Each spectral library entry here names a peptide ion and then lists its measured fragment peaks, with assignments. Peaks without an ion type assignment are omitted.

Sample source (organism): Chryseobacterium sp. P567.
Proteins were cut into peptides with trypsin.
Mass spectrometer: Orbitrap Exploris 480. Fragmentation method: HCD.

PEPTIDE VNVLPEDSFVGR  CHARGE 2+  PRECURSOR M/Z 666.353
120.081 [195] [Imm-F]
175.119 [403] [y1]
186.124 [835] [a2]
197.092 [820] [b2-17]
199.108 [229] [int PE-28]
214.119 [10000] [b2]
227.103 [244] [int PE]
232.141 [195] [y2]
285.192 [301] [a3]
313.187 [3577] [b3]
314.186 [192] [y3-17]
327.203 [236] [int NVL]
331.207 [157] [y3]
342.129 [467] [int PED]
429.162 [253] [int PEDS]
453.720 [659] [y8^2]
478.279 [147] [y4]
565.309 [2382] [y5]
576.230 [303] [int PEDSF]
675.298 [196] [int PEDSFV]
680.336 [998] [y6]
809.378 [520] [y7]
888.420 [292] [y8-18]
889.405 [340] [y8-17]
906.431 [9409] [y8]
1019.515 [1648] [y9]
1118.583 [787] [y10]
ID confidence: 99%

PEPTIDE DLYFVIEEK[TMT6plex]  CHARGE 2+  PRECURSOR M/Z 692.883
120.081 [3718] [Imm-F]
136.076 [10000] [Imm-Y]
201.123 [3000] [a2]
219.149 [562] [int FV-28]
229.118 [4292] [b2]
230.170 [5435] [whole tag]
243.134 [467] [int IE]
247.144 [740] [int FV]
283.144 [1407] [int YF-28]
311.139 [1453] [int YF]
376.276 [4883] [y1]
392.182 [4648] [b3]
410.209 [401] [int YFV]
487.308 [436] [y2-18]
505.318 [3923] [y2]
511.257 [457] [a4]
539.248 [638] [b4]
616.351 [615] [y3-18]
634.361 [5483] [y3]
747.444 [8589] [y4]
846.511 [3462] [y5]
993.583 [1418] [y6]
ID confidence: 99%